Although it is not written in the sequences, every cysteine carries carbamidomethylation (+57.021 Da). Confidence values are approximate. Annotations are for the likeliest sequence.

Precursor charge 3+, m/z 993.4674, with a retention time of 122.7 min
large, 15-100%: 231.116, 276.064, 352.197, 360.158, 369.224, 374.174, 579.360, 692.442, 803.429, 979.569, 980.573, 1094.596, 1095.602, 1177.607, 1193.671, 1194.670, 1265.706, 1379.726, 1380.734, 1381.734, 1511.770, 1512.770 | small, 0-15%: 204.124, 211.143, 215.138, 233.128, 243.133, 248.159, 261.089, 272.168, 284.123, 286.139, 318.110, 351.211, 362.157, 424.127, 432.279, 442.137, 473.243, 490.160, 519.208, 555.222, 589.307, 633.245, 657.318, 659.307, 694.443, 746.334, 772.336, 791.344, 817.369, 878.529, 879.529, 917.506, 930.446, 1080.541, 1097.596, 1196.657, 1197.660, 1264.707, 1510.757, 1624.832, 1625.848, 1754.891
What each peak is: 248.159 y2 | 432.279 y4 | 1177.607 y10 | 589.307 y10^2+ | 276.064 b2 | 490.160 b4
Top candidate: DCVDFGFSSVMIDGSALPYEENIALTK
Reliability: 90%
Next best: none close
Modified residues: only the fixed ones | Calculated mass: 2977.3725 Da | Mass error: +2.6 ppm | Intensity explained: 8% | Bonds covered: 5 of 26 | Residues the ladder does not order: D1-C2, V3-D4, F5-L17, P18-I23, A24-L25, T26-K27
Looks chimeric with: VMELMDAVDTWIPLPPR (2+), giving 231.116 b2 | 360.158 b3 | 369.224 y3 | 473.243 b4 | 579.360 y5 | 692.442 y6 | 979.569 y8 | 1094.596 y9 | 1193.671 y10 | 1264.707 y11 | 1379.726 y12

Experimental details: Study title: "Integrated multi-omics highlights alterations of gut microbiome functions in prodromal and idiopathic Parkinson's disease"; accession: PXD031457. Sample details: organism: human gut metagenome; material: feces. Digested with trypsin. The instrument used was Q Exactive HF.